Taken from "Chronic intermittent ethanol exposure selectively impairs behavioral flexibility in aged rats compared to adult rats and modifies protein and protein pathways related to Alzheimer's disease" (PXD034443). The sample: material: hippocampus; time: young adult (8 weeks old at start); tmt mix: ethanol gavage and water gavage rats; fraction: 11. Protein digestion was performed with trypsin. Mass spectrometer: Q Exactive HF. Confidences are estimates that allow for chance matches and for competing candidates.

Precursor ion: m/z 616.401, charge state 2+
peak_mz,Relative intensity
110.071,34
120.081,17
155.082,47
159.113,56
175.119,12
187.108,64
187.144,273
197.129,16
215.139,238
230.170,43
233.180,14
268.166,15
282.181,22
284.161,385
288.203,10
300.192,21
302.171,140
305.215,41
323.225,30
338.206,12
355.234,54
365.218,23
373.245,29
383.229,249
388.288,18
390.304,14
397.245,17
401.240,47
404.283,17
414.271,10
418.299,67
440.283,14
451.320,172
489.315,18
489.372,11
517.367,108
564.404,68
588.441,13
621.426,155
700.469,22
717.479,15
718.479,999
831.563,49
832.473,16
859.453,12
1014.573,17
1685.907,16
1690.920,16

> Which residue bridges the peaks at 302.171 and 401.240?
Gap: 99.069 | Match: valine (V) | Residue mass: 99.068

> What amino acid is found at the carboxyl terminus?
K (lysine).

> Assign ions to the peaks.
ion	m/z
y4	718.479
b3-H2O	284.161
a2	187.144
b4-H2O	383.229
b2	215.139
y1	451.320
y3	621.426
b3	302.171
y2	564.404
internal SV	187.108
internal SV-CO	159.113
y5	831.563
b4	401.240
internal PG	155.082
intact tag	305.215
a4	373.245
y4-H2O	700.469
internal ISV-H2O	282.181
internal ISV	300.192
internal SVIP	397.245
b2-H2O	197.129
internal IPG	268.166

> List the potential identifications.
TISVIPGLK[TMTpro]
Certainty: 99%

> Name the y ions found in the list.
y1, y2, y3, y4 and y5.

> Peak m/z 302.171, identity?
The ion b3 gives the peak at m/z 302.171; it corresponds to the first 3 residues (TIS), charge 1+.